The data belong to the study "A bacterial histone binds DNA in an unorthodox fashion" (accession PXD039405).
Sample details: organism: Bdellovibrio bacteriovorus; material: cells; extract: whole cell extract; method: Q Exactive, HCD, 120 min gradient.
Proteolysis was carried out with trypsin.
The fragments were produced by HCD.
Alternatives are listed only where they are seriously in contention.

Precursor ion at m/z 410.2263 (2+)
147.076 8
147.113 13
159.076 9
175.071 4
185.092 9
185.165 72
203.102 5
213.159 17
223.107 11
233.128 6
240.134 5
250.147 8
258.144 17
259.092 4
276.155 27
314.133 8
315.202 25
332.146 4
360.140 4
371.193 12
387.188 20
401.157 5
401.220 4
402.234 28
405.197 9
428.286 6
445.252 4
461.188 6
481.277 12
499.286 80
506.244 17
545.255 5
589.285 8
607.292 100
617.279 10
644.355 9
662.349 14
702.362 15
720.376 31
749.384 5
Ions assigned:
y1 +K	147.113
y2 +E	276.155
y3 +E	405.197
y4 +T	506.244
y5 +T	607.292
y6 +L	720.376
b2 +VL	213.159
y2-H2O	258.144
y3-H2O	387.188
y5-H2O	589.285
y6-H2O	702.362
a2	185.165
precursor-H2O(2+)	401.220
internal-TT-H2O	185.092
internal-TT	203.102
internal-EE	259.092
internal-TTE-H2O	314.133
internal-TTE	332.146
internal-TEE	360.140
internal-TTEE	461.188
Match: VLTTEEK
Confidence in the match: 0.99
Formula: C35H62N8O14; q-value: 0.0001; Protein match: DUF481 domain-containing protein (B9G79_00650, A0A1Z3N3X6); Location: 154-160
Likely interfering peptide: ASYPPGTK [z=2] - b2 159.076, y4 402.234, y5 499.286, y6 662.349, y7 749.384